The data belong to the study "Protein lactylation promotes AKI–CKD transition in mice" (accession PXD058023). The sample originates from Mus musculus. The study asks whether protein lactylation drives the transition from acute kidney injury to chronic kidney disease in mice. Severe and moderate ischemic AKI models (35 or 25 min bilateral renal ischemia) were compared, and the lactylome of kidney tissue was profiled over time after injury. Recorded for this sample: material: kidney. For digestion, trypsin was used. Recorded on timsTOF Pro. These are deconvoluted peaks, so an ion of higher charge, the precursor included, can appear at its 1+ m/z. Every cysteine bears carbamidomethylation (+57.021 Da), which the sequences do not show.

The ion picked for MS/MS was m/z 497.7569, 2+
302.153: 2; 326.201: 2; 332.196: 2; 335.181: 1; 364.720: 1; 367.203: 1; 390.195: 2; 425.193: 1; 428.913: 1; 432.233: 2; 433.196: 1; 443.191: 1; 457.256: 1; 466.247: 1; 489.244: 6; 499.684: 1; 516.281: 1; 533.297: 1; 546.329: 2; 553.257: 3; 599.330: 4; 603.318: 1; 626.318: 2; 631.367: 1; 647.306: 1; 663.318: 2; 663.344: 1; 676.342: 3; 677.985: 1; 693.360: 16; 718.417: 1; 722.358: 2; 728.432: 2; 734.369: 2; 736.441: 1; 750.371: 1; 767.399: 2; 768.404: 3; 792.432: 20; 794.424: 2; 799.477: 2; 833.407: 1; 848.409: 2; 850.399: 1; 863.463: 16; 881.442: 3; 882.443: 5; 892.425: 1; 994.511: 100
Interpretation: MAVM[Oxidation]K[hydroxyisobutyryl]ANK
Certainty: 90%
Next best: -
Formula: C41H75N11O13S2 | Cleavages seen: 7 of 7 | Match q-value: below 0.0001 | From protein: Low-density lipoprotein receptor-related protein 2 (Lrp2, A2ARV4) | Organism: Mus musculus | Measured neutral mass: 993.499 Da
Peak identities: b3 (302.153) | y3 (332.196) | y7++ (432.233) | precursor-NH3++ (489.244) | y4 (546.329) | b5 (663.318) | y5-NH3 (676.342) | y5 (693.360) | y6-CH4SO (728.432) | b6 (734.369) | y6 (792.432) | b7 (848.409) | y7 (863.463) | precursor (994.511)